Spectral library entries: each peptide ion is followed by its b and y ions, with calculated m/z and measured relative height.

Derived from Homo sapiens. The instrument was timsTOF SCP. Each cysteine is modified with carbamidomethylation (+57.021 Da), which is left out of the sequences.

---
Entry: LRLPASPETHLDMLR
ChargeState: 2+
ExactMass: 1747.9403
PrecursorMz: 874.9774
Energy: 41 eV
peak_mz: [270.192,383.277,419.243,534.270,551.366,638.398,784.413,864.494,885.461,965.541,1198.589,1215.684,1269.626,1330.711,1479.762]
int: [38.09,14.88,100.00,16.66,16.08,48.80,36.30,45.83,34.52,28.56,27.98,25.00,36.30,33.33,14.88]
ann: ["b2","b3","y3","y4","b5","b6","y6","b8","y7","b9","y10","b11","y11","b12","y13"]

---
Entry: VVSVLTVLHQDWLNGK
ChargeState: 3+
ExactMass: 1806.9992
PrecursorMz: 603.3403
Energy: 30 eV
peak_mz: [204.134,286.176,318.177,385.245,430.717,431.261,498.329,499.246,555.788,599.376,605.322,617.341,655.846,712.388,732.367,761.922,805.438,854.973,860.426,997.485,1110.569,1209.637,1310.685]
int: [7.34,27.81,6.56,16.21,17.57,15.44,9.65,21.04,12.74,14.87,5.02,18.53,27.22,32.81,11.39,17.37,100.00,44.80,14.67,23.36,10.23,17.19,8.88]
ann: ["y2","b3","y3","b4","y7^2","y4","b5","y8^2","y9^2","b6","y10^2","y5","y11^2","y12^2","y6","y13^2","y14^2","y15^2","y7","y8","y9","y10","y11"]

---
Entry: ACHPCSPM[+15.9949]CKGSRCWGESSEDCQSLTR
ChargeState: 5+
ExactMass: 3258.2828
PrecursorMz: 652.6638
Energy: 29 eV
peak_mz: [276.167,389.251,476.283,604.341,764.372]
int: [72.51,100.00,99.17,44.17,82.52]
ann: ["y2","y3","y4","y5","y6"]

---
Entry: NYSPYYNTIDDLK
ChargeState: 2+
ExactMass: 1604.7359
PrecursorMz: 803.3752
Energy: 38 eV
peak_mz: [260.197,278.114,365.146,375.224,490.251,603.335,625.262,704.383,818.425,981.489,1144.552,1241.605,1328.637]
int: [17.55,100.00,48.85,14.50,27.10,17.94,9.16,9.54,17.55,49.24,21.37,15.65,11.07]
ann: ["y2","b2","b3","y3","y4","y5","b5","y6","y7","y8","y9","y10","y11"]